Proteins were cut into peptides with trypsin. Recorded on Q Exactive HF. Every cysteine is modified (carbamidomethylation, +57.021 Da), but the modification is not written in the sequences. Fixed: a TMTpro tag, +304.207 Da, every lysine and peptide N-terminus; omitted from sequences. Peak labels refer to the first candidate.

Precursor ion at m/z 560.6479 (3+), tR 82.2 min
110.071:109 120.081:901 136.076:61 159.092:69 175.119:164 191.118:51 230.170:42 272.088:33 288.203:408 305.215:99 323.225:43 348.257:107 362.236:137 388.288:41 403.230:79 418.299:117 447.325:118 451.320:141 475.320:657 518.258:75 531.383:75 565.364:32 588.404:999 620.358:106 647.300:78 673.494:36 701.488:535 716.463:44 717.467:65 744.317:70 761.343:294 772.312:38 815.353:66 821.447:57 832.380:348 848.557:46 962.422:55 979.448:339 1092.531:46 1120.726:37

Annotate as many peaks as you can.
y1 +R (175.119), y2 +I (288.203), y3 +D (403.230), y4 +D (518.258), y5 +E (647.300), y6 +N (761.343), y7 +A (832.380), y8 +F (979.448), y9 +I (1092.531), b1 +G (362.236), b2 +I (475.320), b3 +I (588.404), b4 +I (701.488), b5 +F (848.557), y6-NH3 (744.317), y7-NH3 (815.353), y8-NH3 (962.422), a2 (447.325), a4 (673.494), imm(F) (120.081), intact tag (305.215)

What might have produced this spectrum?
GIIIFANEDDIR (confident)